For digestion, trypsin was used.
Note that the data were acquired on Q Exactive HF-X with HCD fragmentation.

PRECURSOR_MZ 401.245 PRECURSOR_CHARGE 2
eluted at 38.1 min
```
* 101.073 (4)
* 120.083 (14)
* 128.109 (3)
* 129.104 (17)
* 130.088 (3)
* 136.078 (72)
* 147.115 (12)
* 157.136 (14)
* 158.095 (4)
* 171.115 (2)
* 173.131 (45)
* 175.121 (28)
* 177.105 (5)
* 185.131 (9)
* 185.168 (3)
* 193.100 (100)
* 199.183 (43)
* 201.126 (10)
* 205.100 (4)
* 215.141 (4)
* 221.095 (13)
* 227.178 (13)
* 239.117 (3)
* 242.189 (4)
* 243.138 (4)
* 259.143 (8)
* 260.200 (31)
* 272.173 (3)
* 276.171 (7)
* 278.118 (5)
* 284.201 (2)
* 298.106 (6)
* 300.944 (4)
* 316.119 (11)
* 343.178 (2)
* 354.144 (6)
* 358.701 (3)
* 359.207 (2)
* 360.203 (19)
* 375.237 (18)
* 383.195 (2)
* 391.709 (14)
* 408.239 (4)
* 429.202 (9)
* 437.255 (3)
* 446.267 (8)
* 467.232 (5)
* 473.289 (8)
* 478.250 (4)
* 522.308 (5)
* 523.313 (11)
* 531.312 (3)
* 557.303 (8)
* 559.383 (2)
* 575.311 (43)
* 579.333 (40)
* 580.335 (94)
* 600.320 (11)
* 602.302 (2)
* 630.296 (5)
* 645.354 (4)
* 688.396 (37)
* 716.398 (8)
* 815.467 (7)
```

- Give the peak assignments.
  y1-H2O at 129.10 | y1-NH3 at 130.09 | y1 at 147.12 | a2 at 199.18 | b2 at 227.18 | y2-H2O at 242.19 | y2 at 260.20 | internal-EAD-H2O at 298.11 | internal-EAD at 316.12 | internal-LEAD at 429.20 | y4 at 446.27 | y5-H2O at 557.30 | y5 at 575.31 | y6 at 688.40

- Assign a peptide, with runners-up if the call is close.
  ILEADLK (prob. 0.95)
Likely interfering peptide: GYGFVTR (2+, m/z 400.21): y1 at 175.12 | b2 at 221.10 | y2 at 276.17 | b3 at 278.12 | y3 at 375.24 | y4 at 522.31 | y5 at 579.33